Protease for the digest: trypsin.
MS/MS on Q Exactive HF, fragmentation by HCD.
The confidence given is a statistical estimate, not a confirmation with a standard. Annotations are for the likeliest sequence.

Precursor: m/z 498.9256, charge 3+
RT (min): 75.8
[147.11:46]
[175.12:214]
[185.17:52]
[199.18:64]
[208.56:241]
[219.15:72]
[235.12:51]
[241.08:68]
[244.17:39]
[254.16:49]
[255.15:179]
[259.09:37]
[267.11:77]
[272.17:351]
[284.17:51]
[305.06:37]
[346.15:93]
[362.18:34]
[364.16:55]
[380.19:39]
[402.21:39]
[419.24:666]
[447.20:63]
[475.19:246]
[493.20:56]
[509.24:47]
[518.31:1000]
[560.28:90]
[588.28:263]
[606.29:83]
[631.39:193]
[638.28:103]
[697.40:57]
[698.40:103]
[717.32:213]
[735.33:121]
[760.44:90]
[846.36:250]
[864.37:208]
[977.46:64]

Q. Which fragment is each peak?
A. {"175.12": "y1", "272.17": "y2", "419.24": "y3", "518.31": "y4", "631.39": "y5", "760.44": "y6", "364.16": "b3", "493.20": "b4", "606.29": "b5", "735.33": "b6", "864.37": "b7", "977.46": "b8", "254.16": "y2-H2O", "255.15": "y2-NH3", "402.21": "y3-NH3", "346.15": "b3-H2O", "475.19": "b4-H2O", "588.28": "b5-H2O", "717.32": "b6-H2O", "846.36": "b7-H2O", "235.12": "int PH", "241.08": "int EE-H2O", "259.09": "int EE", "267.11": "int HE", "362.18": "int HEI-H2O", "380.19": "int HEI", "509.24": "int HEIE"}

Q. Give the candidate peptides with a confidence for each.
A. EPHEIEEIVFPR - 99%

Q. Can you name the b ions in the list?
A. b3, b4, b5, b6, b7 and b8.